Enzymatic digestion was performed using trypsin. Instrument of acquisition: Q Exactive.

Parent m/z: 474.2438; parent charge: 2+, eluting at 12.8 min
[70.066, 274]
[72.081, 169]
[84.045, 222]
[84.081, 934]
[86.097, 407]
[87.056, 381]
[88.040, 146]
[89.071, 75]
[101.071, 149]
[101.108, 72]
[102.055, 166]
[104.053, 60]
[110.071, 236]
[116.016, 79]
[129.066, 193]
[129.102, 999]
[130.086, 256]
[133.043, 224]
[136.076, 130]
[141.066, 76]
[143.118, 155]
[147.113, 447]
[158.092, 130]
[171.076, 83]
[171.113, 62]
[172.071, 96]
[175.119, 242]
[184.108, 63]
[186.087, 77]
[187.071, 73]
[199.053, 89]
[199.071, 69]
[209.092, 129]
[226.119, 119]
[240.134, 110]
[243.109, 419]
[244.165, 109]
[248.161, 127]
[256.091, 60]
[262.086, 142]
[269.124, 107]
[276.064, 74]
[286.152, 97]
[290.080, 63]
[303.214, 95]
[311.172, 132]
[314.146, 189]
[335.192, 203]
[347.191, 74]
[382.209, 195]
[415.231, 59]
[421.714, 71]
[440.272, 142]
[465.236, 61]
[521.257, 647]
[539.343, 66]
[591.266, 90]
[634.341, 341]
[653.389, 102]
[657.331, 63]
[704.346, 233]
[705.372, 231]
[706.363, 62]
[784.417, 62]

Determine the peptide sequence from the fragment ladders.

Precursor m/z 474.2438 at 2+ works out to 946.473 Da neutral mass.

Reading from the C-terminal end, the y series starts at water plus a proton (19.018):
y1 147.113: +128.095 = K
y2 248.161: +101.048 = T
y3 335.192: +87.031 = S
y? 521.257: +186.065 = perhaps W, or A + D, or E + G (order unknown)
y? 634.341: +113.084 = L/I
y? 705.372: +71.031 = A
What is left from the last y ion to MH+: 242.11 = perhaps E + L/I, or N + Q (order unknown)

Take a proton (1.007) as the start and read the b series from the N-terminus:
b? 129.066: +128.059 = perhaps Q, or A + G (order unknown)
b? 243.109: +114.043 = N
b? 314.146: +71.037 = A

Partial sequence: [128.059]NAL[186.065]STK. Mass does not tell L from I, so L stands for either.

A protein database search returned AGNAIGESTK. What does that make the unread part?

128.059: AG, 128.059 by calculation
186.065: GE, 186.064 by calculation
Peptide mass: 946.472 Da (calculated).

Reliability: near certain, 99%
Identified fragments:
84.045  Imm-E-18
84.081  Imm-K-17
86.097  Imm-L/I
87.056  Imm-N
101.071  a(2)
101.108  Imm-K
102.055  Imm-E
129.066  b(2)
129.102  y(1)-18
130.086  y(1)-17
147.113  y(1)
243.109  b(3)
248.161  y(2)
286.152  a(4)
314.146  b(4)
335.192  y(3)
465.236  parent-18^2+
521.257  y(5)
634.341  y(6)
705.372  y(7)